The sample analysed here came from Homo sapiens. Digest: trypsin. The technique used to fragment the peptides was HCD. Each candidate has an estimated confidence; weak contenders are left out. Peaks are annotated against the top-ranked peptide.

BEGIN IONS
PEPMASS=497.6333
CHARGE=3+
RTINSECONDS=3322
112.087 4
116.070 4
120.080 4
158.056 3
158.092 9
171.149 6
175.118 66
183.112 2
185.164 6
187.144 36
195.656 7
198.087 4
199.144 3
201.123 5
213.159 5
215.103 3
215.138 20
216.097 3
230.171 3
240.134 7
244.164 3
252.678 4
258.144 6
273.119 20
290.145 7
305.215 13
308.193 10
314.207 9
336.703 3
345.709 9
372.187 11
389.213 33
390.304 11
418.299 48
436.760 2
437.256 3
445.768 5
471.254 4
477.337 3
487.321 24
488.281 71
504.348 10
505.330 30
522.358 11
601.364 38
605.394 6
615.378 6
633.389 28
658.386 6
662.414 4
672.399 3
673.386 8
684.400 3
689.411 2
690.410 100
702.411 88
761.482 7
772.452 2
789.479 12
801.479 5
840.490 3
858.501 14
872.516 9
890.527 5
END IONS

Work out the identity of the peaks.
y(1) +R = 175.118 | y(2) +D = 290.145 | y(3) +V = 389.213 | y(4) +V = 488.281 | y(5) +L = 601.364 | y(6) +T = 702.411 | y(7) +V = 801.479 | y(8) +G = 858.501 | b(1) +[TMTpro]-L = 418.299 | b(2) +S = 505.330 | b(3) +Q = 633.389 | b(4) +G = 690.410 | b(5) +V = 789.479 | b(6) +T = 890.527 | y(1)-NH3 = 158.092 | y(2)-NH3 = 273.119 | y(3)-NH3 = 372.187 | y(4)-NH3 = 471.254 | y(6)-H2O = 684.400 | y(8)-H2O = 840.490 | b(2)-H2O = 487.321 | b(3)-H2O = 615.378 | b(4)-H2O = 672.399 | b(4)-NH3 = 673.386 | b(5)-NH3 = 772.452 | b(6)-H2O = 872.516 | a(1) = 390.304 | a(2) = 477.337 | a(3) = 605.394 | a(4) = 662.414 | a(5) = 761.482 | int. VV-CO = 171.149 | int. VT-H2O = 183.112 | int. LV-CO = 185.164 | int. TL-CO = 187.144 | int. SQ-H2O = 198.087 | int. VV = 199.144 | int. VT = 201.123 | int. LV = 213.159 | int. VD = 215.103 | int. TL = 215.138 | int. SQ = 216.097 | int. GVT-H2O = 240.134 | int. GVT = 258.144 | int. VTL = 314.207 | immonium R-NH3 = 112.087 | cleaved tag = 305.215

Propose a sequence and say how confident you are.
[TMTpro]-LSQGVTLVVDR [99%]

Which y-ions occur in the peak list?
y1, y2, y3, y4, y5, y6, y7 and y8.

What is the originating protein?
Thymidylate kinase (DTYMK, P23919), residues 87 to 97.

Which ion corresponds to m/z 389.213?
The m/z 389.213 peak is y(3), meaning the last 3 residues (VDR), charge 1+.